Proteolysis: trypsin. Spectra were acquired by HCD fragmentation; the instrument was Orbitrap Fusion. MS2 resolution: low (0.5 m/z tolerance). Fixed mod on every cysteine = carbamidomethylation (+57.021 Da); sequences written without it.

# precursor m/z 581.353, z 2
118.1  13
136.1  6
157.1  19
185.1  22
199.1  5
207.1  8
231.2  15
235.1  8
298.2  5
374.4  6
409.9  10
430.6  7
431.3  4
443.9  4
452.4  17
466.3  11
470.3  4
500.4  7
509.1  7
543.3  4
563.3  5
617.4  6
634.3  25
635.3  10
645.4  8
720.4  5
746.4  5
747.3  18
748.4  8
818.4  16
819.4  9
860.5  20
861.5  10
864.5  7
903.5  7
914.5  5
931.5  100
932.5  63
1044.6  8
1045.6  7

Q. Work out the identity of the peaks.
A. 118.1: y1+ +V, 231.2: y2+ +I, 864.5: y8+, 185.1: b2+ +AL, 298.2: b3+ +L, 645.4: b6+ +PHL, 746.4: b7+ +T, 860.5: b8+ +N, 931.5: b9+ +A, 466.3: b9++, 1044.6: b10+ +I, 914.5: b9-NH3+, 157.1: a2+, 617.4: a6+, 903.5: a9+, 861.5: b8+ 13C, 932.5: b9+ 13C, 1045.6: b10+ 13C

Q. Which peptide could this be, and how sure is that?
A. ALLPHLTNAIV
Confidence in the match: confident, 99%
Other possibilities: none in contention

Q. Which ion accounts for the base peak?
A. Ion: b9+. m/z: 931.5. Corresponds to the first 9 residues (ALLPHLTNA), charge 1+.